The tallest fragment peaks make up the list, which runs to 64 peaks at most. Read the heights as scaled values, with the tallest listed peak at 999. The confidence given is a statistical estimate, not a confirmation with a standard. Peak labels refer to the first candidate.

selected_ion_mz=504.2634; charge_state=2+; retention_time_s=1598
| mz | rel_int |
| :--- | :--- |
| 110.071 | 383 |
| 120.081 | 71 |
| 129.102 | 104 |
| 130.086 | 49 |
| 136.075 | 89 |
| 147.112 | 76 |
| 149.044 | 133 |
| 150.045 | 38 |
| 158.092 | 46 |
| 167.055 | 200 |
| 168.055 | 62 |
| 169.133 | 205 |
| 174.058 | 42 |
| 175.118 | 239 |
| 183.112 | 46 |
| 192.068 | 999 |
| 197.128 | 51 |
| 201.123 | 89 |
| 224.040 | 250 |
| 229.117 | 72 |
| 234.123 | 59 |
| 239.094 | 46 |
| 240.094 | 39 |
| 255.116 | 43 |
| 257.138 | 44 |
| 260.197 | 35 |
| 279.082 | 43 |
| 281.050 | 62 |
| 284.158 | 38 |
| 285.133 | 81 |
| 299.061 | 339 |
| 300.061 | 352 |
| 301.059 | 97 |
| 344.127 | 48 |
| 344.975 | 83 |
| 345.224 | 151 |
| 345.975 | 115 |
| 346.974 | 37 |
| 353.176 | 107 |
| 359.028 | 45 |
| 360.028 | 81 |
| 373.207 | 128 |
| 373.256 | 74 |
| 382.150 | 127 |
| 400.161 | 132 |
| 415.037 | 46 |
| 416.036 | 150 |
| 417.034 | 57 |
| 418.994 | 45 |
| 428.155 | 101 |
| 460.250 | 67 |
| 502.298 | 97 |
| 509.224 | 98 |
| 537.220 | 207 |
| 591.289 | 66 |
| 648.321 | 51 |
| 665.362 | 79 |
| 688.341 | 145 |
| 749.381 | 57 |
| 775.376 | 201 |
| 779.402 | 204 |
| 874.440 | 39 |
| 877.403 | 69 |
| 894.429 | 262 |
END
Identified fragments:
- y1 +R, 175.12
- y3 +VV, 373.26
- y4 +E, 502.30
- y5 +Y, 665.36
- y6 +N, 779.40
- y7 +D, 894.43
- b2 +ID, 229.12
- y1-NH3, 158.09
- y7-NH3, 877.40
- a2, 201.12
- imm(Y), 136.08
Assignment: IDNYEVVR (confidence 0.99)
Modifications: none; Formula: C44H70N12O15; Measured neutral mass: 1006.512 Da
Further peaks fit a co-eluting peptide: HFDHPVSPMDVAR, charge 3, m/z 503.24; its peaks: b2 285.13, y3 345.22, b3 400.16, y4 460.25, b4 537.22, y5 591.29, y6 688.34, y7 775.38, y8 874.44

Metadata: Proteins were subjected to digestion with trypsin. The mass spectrometer used for acquisition was Q Exactive HF.